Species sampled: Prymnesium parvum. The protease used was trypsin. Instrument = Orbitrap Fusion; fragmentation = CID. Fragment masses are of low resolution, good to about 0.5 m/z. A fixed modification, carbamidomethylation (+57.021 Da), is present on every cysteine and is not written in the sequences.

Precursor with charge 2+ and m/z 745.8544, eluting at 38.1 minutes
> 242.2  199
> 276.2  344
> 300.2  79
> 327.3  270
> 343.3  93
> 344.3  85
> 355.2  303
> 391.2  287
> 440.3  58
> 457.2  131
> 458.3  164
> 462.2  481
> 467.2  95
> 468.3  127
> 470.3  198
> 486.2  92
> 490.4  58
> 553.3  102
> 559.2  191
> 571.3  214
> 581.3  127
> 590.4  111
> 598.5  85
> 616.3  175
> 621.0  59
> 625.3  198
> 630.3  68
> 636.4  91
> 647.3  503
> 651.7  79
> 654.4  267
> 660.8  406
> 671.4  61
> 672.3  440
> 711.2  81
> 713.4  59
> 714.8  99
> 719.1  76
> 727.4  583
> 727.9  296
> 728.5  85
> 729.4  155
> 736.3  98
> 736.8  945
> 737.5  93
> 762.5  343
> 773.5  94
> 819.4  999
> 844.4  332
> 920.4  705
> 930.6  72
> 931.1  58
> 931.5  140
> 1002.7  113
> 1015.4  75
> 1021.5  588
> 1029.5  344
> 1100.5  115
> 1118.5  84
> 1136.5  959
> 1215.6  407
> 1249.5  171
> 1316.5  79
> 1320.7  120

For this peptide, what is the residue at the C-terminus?
Arginine, R.

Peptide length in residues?
Residues: 15.

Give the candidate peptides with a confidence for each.
AVAIDTTGDGQADTR [very high, 99%]

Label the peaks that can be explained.
| m/z | ion |
|---|---|
| 276.2 | y2 |
| 391.2 | y3 |
| 462.2 | y4 |
| 590.4 | y5 |
| 647.3 | y6 |
| 762.5 | y7 |
| 819.4 | y8 |
| 920.4 | y9 |
| 1021.5 | y10 |
| 1136.5 | y11 |
| 1249.5 | y12 |
| 625.3 | y12^2 |
| 1320.7 | y13 |
| 660.8 | y13^2 |
| 242.2 | b3 |
| 355.2 | b4 |
| 470.3 | b5 |
| 571.3 | b6 |
| 672.3 | b7 |
| 729.4 | b8 |
| 844.4 | b9 |
| 1029.5 | b11 |
| 1100.5 | b12 |
| 1215.6 | b13 |
| 1316.5 | b14 |
| 630.3 | y6-NH3 |
| 1118.5 | y11-H2O |
| 616.3 | y12-H2O^2 |
| 651.7 | y13-H2O^2 |
| 553.3 | b6-H2O |
| 654.4 | b7-H2O |
| 327.3 | a4 |
| 736.8 | p-H2O^2 |

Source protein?
EF-hand domain-containing protein (AB1Y20_012598, A0AB34ILX2), residues 73 to 87.

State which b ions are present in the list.
b3, b4, b5, b6, b7, b8, b9, b11, b12, b13 and b14.

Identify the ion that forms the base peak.
m/z 819.4, ion y8, the last 8 residues (GDGQADTR), charge 1+.

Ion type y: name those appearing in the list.
y2, y3, y4, y5, y6, y7, y8, y9, y10, y11, y12 and y13.